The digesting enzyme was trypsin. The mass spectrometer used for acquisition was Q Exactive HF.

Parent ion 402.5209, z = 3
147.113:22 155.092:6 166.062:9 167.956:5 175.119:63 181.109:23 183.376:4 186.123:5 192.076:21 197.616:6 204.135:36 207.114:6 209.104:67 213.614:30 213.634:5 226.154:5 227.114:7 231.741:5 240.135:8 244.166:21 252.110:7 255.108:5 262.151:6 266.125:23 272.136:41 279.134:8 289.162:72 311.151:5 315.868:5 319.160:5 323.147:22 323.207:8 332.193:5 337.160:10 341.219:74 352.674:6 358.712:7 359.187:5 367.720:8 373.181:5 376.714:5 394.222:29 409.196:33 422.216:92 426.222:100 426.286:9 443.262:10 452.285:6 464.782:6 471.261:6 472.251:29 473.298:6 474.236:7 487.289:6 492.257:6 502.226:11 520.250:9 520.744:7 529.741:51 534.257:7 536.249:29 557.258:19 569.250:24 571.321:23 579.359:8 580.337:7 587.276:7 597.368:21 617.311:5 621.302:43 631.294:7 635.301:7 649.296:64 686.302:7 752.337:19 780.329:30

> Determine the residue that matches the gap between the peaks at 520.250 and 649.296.
For a gap of 129.046, the match is glutamate (E), with residue mass 129.043.

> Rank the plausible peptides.
1) FSREEMHNR | 99%

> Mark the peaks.
y1 175.119, a2 207.114, y3^2 213.614, y2-NH3 272.136, y4^2 279.134, y2 289.162, internal-SRE 373.181, y3-NH3 409.196, y3 426.222, a4 492.257, internal-SREE 502.226, b4 520.250, y8-H2O^2 520.744, y8^2 529.741, y4 557.258, a5 621.302, b5-H2O 631.294, b5 649.296, y5 686.302, a6 752.337, b6 780.329

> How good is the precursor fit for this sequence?
The error is +0.1 ppm relative to the theoretical m/z of 402.5209.

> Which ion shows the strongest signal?
m/z 426.222 = y3; the last 3 residues (HNR), charge 1+.